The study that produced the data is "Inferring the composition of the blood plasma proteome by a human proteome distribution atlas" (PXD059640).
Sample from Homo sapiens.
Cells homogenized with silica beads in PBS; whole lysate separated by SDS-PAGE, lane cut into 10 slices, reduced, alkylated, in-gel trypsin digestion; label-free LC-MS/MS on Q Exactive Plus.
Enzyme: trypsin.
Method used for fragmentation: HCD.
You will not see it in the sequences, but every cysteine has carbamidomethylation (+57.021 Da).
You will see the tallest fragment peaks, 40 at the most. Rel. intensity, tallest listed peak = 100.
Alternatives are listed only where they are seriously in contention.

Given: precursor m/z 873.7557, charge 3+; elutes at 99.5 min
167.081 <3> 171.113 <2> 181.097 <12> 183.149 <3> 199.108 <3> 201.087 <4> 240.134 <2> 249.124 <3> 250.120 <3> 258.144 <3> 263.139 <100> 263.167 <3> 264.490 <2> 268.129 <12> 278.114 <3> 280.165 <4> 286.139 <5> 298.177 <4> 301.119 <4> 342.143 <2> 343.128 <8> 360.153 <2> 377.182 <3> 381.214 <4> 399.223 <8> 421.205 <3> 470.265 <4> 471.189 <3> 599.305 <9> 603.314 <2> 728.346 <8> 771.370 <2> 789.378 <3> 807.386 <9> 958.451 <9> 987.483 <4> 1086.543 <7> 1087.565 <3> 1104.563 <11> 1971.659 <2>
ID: EKYSIGEPTVPSTLAEEFTYNPF
ID confidence: 0.90
Mods: none | Theoretical neutral mass: 2618.2428 Da | Error: +0.9 ppm | Backbone bonds with an ion: 6 of 22 | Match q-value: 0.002 | Species: Homo sapiens | Measured neutral mass: 2618.245 Da | Cleavage: one end was not made by the enzyme | Order taken from the database: E1-K2, S4-E7, P8-V10, P11-Y20, P22-F23
Peak annotations: int IG 171.113, int PT-H2O 181.097, int PT 199.108, int AE 201.087, b2-H2O+ 240.134, int FT 249.124, int YN-CO 250.120, b2+ 258.144, y2+ 263.139, int PST-H2O 268.129, int YN 278.114, int PTV-H2O 280.165, int PST 286.139, int PTV 298.177, y3-NH3+ 360.153, y3+ 377.182, int PSTL 399.223, b3+ 421.205, int PSTLAE 599.305, b5-H2O+ 603.314, b7-H2O+ 789.378, b7+ 807.386, b9-H2O+ 987.483, b10-H2O+ 1086.543, b10+ 1104.563